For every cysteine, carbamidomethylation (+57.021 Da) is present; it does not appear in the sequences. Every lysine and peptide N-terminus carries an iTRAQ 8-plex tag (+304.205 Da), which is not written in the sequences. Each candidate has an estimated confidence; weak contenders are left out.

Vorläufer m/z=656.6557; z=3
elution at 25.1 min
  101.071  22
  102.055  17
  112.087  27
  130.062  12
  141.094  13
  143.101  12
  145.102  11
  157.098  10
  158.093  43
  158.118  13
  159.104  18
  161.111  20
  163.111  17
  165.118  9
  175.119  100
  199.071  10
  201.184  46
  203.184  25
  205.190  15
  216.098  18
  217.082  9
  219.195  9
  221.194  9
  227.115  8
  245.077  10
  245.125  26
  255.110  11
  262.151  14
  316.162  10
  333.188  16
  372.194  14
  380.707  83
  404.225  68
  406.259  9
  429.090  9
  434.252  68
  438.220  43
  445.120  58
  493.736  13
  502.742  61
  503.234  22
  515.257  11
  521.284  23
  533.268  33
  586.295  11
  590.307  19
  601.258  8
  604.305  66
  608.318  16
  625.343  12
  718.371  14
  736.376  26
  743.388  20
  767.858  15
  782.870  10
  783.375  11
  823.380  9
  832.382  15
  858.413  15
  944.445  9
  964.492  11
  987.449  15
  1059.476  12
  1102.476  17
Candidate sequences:
1) ESSQLDEDRAEAASR (99%)
Mods: only the fixed ones; Formula: C71[13C]7H130N25[15N]O33; Mass error: -2.3 ppm; Explained intensity: 68%; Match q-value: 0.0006; Source protein: Serine-protein kinase ATM (Atm, A0ABK0LQX5); Location: 2630-2644; Measured neutral mass: 1966.945 Da; Order taken from the database: L5-D6
Assigned peaks:
| m/z | ion |
|---|---|
| 175.119 | y1 |
| 262.151 | y2 |
| 333.188 | y3 |
| 404.225 | y4 |
| 533.268 | y5 |
| 604.305 | y6 |
| 380.707 | y7(2+) |
| 438.220 | y8(2+) |
| 502.742 | y9(2+) |
| 767.858 | y14(2+) |
| 434.252 | b1 |
| 521.284 | b2 |
| 608.318 | b3 |
| 736.376 | b4 |
| 964.492 | b6 |
| 782.870 | b11(2+) |
| 158.093 | y1-17 |
| 245.125 | y2-17 |
| 316.162 | y3-17 |
| 515.257 | y5-18 |
| 586.295 | y6-18 |
| 372.194 | y7-17(2+) |
| 858.413 | y8-17 |
| 987.449 | y9-17 |
| 493.736 | y9-18(2+) |
| 1102.476 | y10-17 |
| 590.307 | b3-18 |
| 406.259 | a1 |
| 216.098 | int SQ |
| 217.082 | int DE-28 |
| 245.077 | int DE |
| 101.071 | Imm-Q |
| 102.055 | Imm-E |
| 112.087 | Imm-R-17 |
| 783.375 | b11(2+) 13C |

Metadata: The sample material stems from Rattus rattus. Conditions of this sample: material: INS-1E insulinoma cells; strain: INS-1E. The proteins had been digested by trypsin. Measured on LTQ Orbitrap Velos (HCD).